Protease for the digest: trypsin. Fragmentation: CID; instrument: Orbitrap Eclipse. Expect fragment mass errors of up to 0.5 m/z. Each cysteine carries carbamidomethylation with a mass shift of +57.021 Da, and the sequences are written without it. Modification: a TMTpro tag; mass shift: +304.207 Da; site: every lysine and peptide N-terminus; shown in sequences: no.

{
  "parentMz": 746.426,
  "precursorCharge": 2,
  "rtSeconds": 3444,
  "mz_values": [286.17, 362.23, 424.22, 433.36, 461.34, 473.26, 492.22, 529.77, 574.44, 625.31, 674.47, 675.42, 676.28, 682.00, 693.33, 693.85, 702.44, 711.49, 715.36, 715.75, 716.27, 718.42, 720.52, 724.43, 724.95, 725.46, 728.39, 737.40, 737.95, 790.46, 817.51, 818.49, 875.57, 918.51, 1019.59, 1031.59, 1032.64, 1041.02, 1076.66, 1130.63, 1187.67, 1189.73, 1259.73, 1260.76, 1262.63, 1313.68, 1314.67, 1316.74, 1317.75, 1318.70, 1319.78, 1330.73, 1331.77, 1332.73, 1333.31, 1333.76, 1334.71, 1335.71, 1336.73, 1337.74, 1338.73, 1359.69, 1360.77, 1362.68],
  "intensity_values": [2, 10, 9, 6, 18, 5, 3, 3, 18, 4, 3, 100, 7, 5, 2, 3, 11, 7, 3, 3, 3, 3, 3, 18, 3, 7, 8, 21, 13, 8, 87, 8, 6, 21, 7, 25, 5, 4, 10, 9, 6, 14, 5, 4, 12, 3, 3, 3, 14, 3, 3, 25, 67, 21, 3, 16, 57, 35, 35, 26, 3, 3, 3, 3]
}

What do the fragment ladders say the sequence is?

The precursor m/z of 746.426 at charge 2+ translates to a neutral mass of 1490.837 Da.

y series, reading in from the C-terminus, initial value water plus a proton (19.018):
y? 473.26: +454.24 = a gap that this step does not resolve
y? 675.42: +202.16 = perhaps A + M, or D + S, or T + T (order unknown)
y? 790.46: +115.04 = D
y? 1031.59: +241.13 = perhaps L/I + Q (order unknown)
y? 1130.63: +99.04 = V
Delta mass, final y ion to intact peptide (MH+): 361.21 = G with the terminal +304.21

Here is the b series, read from the N-terminus and starting from a proton (1.007):
b1 362.23: +361.22 = G with the terminal +304.21
b2 461.34: +99.11 = V
b4 702.44: +241.10 = perhaps L/I + Q (order unknown)
b5 817.51: +115.07 = D
b7 1019.59: +202.08 = perhaps A + M, or D + S, or T + T (order unknown)
b8 1076.66: +57.07 = G
b9 1189.73: +113.07 = L/I
b10 1317.75: +128.02 = Q
Step from the final b ion to the whole peptide (MH+ - H2O): 156.08 = R

From these steps alone: GV[gap 241.10]D[gap 202.08]GLQR. Read L as L or I.

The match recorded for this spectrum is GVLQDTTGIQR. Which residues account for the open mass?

241.10: LQ, 241.143 by calculation
202.08: TT, 202.095 by calculation
The peptide's calculated mass is 1490.838 Da.

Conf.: 99%
Matched peaks: {"y(4)": 473.26, "y(6)": 675.42, "y(7)": 790.46, "y(9)": 1031.59, "y(10)": 1130.63, "b(1)": 362.23, "b(2)": 461.34, "b(4)": 702.44, "b(5)": 817.51, "b(7)": 1019.59, "b(8)": 1076.66, "b(9)": 1189.73, "b(10)": 1317.75, "y(2)-17": 286.17, "a(2)": 433.36, "a(4)": 674.47, "b(3) or y(5)": 574.44, "y(8) or b(6)": 918.51, "parent-18^2+": 737.40, "y(6) 13C": 676.28, "b(5) 13C": 818.49, "y(9) 13C": 1032.64, "b(10) 13C": 1318.70}